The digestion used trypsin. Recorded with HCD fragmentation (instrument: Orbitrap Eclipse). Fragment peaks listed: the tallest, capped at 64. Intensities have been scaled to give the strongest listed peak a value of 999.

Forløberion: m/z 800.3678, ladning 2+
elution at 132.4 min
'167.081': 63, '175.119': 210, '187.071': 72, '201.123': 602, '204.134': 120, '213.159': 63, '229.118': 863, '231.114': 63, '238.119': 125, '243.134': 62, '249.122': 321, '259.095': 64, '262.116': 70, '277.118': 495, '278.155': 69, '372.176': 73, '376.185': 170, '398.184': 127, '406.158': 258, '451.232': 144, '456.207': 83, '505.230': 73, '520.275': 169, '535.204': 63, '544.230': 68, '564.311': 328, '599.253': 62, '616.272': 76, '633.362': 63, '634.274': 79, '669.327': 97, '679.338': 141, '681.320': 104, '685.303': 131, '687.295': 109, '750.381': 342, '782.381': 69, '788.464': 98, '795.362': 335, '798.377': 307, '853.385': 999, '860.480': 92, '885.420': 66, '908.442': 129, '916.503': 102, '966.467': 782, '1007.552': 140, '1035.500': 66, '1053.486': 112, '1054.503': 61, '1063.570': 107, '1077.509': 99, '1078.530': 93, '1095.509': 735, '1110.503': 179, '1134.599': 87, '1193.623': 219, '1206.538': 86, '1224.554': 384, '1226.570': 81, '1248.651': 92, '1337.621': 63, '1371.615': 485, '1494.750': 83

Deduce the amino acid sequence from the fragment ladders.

For precursor m/z 800.3678 and charge 2+: neutral mass 1598.721 Da.

Series: y; read from: C-terminus; start: water plus a proton (19.018):
y1 175.119: +156.101 = R
y3 451.232: +276.113 = perhaps E + F (order unknown)
y4 564.311: +113.079 = L/I
y5 679.338: +115.027 = D
y6 750.381: +71.043 = A
y7 853.385: +103.004 = C
y8 966.467: +113.082 = L/I
y9 1095.509: +129.042 = E
y10 1224.554: +129.045 = E
y11 1371.615: +147.061 = F
Last y ion to whole peptide (MH+): 228.11 = perhaps D + L/I, or E + V (order unknown)

The b ions, taken from the N-terminus, build up from a proton (1.007):
b2 229.118: +228.111 = perhaps D + L/I, or E + V, or M + P (order unknown)
b3 376.185: +147.067 = F
b4 505.230: +129.045 = E
b5 634.274: +129.044 = E

Together the steps give [gap 228.111]FEELCADL[gap 276.113]R, with each open stretch written as its mass. Mass does not tell L from I, so L stands for either.

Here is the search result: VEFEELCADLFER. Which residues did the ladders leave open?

VE weighs 228.111, for the gap of 228.111.
FE weighs 276.111, for the gap of 276.113.
The whole peptide comes to 1598.729 Da, against 1598.721 measured.

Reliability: 99%
Fragment annotation: 853.385: y7, 229.118: b2, 966.467: y8, 1095.509: y9, 201.123: a2, 277.118: internal EF, 1371.615: y11, 1224.554: y10, 750.381: y6, 564.311: y4, 249.122: internal EF-CO, 406.158: internal EFE, 175.119: y1, 376.185: b3, 451.232: y3, 679.338: y5, 1077.509: y9-H2O, 1206.538: y10-H2O, 634.274: b5, 372.176: internal EEL, 505.230: b4, 187.071: internal AD, 535.204: internal EFEE, 243.134: internal EL